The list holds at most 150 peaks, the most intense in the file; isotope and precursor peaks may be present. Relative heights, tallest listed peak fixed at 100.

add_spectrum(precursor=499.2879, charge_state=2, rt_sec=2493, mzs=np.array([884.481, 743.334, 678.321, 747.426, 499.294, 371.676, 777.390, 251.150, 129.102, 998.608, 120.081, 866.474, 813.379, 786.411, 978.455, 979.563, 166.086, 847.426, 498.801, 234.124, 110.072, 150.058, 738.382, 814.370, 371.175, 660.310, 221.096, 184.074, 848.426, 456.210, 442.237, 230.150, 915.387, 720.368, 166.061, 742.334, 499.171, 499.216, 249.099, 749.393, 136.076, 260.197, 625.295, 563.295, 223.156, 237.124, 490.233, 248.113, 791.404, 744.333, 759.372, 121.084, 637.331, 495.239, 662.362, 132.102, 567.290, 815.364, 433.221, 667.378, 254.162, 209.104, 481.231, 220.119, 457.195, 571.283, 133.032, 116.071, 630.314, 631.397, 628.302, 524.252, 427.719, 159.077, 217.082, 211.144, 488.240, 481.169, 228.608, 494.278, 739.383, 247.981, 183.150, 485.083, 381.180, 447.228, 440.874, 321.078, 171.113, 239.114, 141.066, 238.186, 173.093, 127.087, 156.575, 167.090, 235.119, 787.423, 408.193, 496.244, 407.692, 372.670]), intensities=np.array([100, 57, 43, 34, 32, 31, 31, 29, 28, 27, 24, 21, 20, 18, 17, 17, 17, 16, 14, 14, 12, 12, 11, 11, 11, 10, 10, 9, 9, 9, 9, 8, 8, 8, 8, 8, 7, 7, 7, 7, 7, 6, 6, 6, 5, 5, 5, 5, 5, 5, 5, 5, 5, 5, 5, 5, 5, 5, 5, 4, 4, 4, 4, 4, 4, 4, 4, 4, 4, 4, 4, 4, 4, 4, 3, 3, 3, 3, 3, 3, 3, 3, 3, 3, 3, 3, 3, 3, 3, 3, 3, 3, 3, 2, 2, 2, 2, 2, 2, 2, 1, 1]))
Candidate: IHSGELTKI, probability 99%
PTMs: none
Monoisotopic mass: 996.5604 Da
Precursor error: +0.9 ppm
Backbone bonds with an ion: 6 of 8
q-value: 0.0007
From protein: Spermatogenesis-associated protein 13 (SPATA13, Q96N96)
Protein positions: 457-465
Neutral mass: 996.561 Da
Stretches of unproven order: S3-E5
Matched peaks:
132.102  y1
260.197  y2
747.426  y7
884.481  y8
251.150  b2
524.252  b5
637.331  b6
738.382  b7
866.474  b8
720.368  b7-18
223.156  a2
110.072  imm H
739.383  b7 isotope

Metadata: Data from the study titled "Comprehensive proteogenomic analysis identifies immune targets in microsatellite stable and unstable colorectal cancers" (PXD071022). Sample source (organism): Homo sapiens. The peptides went into the measurement without being digested by a protease. Data acquired on Orbitrap Ascend.